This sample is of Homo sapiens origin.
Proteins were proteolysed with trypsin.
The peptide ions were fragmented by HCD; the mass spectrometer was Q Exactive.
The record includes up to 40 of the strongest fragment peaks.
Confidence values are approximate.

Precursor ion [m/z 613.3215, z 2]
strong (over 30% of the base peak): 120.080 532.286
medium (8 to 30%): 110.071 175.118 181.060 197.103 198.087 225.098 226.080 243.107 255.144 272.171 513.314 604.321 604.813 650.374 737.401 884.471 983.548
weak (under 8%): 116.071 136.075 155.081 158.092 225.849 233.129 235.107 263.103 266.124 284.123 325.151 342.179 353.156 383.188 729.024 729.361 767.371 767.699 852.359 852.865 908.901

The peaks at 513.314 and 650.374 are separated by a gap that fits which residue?
Spacing 137.060 -> histidine (H), residue mass 137.059.

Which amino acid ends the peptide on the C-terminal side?
That is arginine (R).

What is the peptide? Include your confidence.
{"QNVFSHQLPR": "very strong, 99%"}

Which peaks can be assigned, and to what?
Imm-H	110.071
Imm-F	120.080
y1-NH3+	158.092
y1+	175.118
b2-H2O+	225.098
b2-NH3+	226.080
FS internal	235.107
b2+	243.107
y2-NH3+	255.144
HQ internal	266.124
y2+	272.171
b3-NH3+	325.151
b3+	342.179
SHQ internal	353.156
y4+	513.314
precursor-H2O++	604.321
precursor-NH3++	604.813
y5+	650.374
y6+	737.401
y7+	884.471
y8+	983.548

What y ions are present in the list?
y1, y2, y4, y5, y6, y7 and y8.

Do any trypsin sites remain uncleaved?
The peptide contains none.